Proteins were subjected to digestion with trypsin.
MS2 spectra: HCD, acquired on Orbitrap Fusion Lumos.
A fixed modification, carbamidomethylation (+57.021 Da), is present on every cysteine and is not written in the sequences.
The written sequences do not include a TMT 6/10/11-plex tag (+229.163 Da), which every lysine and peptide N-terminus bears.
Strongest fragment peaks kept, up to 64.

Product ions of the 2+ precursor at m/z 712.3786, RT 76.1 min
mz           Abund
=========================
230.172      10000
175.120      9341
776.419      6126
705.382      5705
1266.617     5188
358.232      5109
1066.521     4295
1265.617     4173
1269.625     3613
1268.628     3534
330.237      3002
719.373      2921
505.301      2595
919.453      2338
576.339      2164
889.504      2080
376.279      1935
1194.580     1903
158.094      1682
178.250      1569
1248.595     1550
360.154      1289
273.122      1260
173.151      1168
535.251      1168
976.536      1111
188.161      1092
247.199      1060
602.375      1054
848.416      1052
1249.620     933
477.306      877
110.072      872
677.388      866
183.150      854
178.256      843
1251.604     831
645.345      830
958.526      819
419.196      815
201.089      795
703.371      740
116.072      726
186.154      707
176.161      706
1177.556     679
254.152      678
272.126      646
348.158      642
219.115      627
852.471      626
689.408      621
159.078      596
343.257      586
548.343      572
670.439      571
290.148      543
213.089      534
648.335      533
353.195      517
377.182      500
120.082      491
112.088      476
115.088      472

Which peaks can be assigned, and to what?
175.12 is y_1 +R, 290.15 is y_2 +N(deam), 377.18 is y_3 +S, 535.25 is y_5 +SA, 648.34 is y_6 +L, 719.37 is y_7 +A, 848.42 is y_8 +E, 919.45 is y_9 +A, 1066.52 is y_10 +F, 358.23 is b_1 +Q, 505.30 is b_2 +F, 576.34 is b_3 +A, 705.38 is b_4 +E, 776.42 is b_5 +A, 889.50 is b_6 +L, 976.54 is b_7 +S, 158.09 is y_1-NH3, 273.12 is y_2-NH3, 360.15 is y_3-NH3, 958.53 is b_7-H2O, 330.24 is a_1, 477.31 is a_2, 548.34 is a_3, 677.39 is a_4, 703.37 is precursor-H2O++, 159.08 is int. SA, 201.09 is int. AE, 219.12 is int. FA, 272.13 is int. AEA, 348.16 is int. FAE, 419.20 is int. FAEA, 112.09 is immonium R-NH3, 120.08 is immonium F, 230.17 is whole tag

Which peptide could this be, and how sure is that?
QFAEALSASN(deam)R - very strong, 99%

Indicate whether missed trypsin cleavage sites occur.
Count: 0.

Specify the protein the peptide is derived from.
Rubrerythrin (Dhaf_2235, B8FSQ7), residues 102 to 112.